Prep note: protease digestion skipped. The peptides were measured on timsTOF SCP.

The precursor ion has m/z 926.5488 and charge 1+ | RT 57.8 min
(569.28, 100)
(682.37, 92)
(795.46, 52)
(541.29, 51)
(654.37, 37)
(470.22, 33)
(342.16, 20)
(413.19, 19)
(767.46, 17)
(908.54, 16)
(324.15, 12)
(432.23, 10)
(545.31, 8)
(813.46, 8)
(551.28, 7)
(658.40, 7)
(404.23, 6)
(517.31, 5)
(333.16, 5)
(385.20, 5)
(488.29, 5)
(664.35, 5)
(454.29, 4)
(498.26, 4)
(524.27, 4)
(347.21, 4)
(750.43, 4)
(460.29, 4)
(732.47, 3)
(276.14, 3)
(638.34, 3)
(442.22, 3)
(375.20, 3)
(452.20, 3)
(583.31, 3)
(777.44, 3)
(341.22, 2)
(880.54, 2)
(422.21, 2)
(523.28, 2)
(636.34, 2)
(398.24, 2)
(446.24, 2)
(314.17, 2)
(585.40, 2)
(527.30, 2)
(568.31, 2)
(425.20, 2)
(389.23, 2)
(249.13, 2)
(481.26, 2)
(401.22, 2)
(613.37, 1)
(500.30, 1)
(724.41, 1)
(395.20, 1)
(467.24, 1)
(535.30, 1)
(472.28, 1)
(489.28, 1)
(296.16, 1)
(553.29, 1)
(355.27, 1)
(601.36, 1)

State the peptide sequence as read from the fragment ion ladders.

With a charge of 1+, the precursor at m/z 926.5488 amounts to 925.542 Da as a neutral molecule.

The b ions, taken from the N-terminus, build up from a proton (1.007):
b 342.16: +341.15 = an unread stretch
b 413.19: +71.03 = A
b 470.22: +57.03 = G
b 569.28: +99.06 = V
b 682.37: +113.09 = L/I
b 795.46: +113.09 = L/I
The whole peptide (MH+ - H2O) lies 113.08 above the last b ion, matching L/I

Result: [341.15]AGVLLL, incomplete where a mass is shown. Mass does not tell L from I, so L stands for either.

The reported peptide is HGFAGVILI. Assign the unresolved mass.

- HGF: calculated 341.149, observed 341.15
Whole peptide: calculated 925.539 Da, measured 925.542.

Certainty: 99%
Fragment ions: GFA internal at 276.14, GFAG internal at 333.16, AGVI internal at 341.22, b3 at 342.16, FAGV internal at 375.20, a4 at 385.20, b4 at 413.19, a5 at 442.22, b5-H2O at 452.20, b5 at 470.22, a6 at 541.29, b6-H2O at 551.28, b6 at 569.28, y6 at 585.40, a7 at 654.37, b7-H2O at 664.35, b7 at 682.37, y7 at 732.47, a8 at 767.46, b8-H2O at 777.44, b8 at 795.46, precursor-H2O at 908.54